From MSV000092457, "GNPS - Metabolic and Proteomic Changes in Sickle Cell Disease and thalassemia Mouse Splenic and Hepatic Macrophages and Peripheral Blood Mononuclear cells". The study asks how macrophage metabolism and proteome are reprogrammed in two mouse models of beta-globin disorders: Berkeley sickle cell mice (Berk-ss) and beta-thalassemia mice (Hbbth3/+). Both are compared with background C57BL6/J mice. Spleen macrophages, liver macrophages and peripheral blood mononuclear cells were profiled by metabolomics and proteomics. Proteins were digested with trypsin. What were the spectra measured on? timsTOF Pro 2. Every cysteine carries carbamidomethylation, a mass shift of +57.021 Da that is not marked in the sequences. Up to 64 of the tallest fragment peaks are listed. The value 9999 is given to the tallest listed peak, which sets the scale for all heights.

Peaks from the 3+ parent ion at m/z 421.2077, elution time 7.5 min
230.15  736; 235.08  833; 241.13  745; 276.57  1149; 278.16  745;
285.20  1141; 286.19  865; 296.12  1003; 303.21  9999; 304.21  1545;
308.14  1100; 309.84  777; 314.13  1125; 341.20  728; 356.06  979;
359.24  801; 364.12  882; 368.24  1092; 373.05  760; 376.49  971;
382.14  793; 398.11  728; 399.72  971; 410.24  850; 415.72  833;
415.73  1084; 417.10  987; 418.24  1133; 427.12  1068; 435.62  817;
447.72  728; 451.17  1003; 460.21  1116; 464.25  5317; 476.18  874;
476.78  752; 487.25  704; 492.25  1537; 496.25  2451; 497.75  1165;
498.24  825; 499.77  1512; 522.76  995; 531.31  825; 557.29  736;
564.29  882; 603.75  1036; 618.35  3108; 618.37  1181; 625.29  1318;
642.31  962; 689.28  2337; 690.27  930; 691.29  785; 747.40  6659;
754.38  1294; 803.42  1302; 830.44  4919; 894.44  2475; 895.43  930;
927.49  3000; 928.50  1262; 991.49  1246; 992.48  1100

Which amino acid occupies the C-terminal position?
That is arginine (R).

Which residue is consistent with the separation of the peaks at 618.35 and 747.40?
Gap of 129.05 observed, consistent with residue mass 129.04 for glutamate (E).

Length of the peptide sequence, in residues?
It contains 12 residues.

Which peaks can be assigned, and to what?
y2 303.21
y3 418.24
y5 618.35
y6 747.40
y7 894.44
y7(2+) 447.72
y8 991.49
y8(2+) 496.25
y2-H2O 285.20
y2-NH3 286.19
y7-CH4SO 830.44
y8-CH4SO 927.49
y8-CH4SO(2+) 464.25
y8-H2O(2+) 487.25
y9-H2O(2+) 522.76
internal PM[Oxidation]ETVD 689.28

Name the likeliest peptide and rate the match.
AGAAPM[Oxidation]ETVDKR (99%)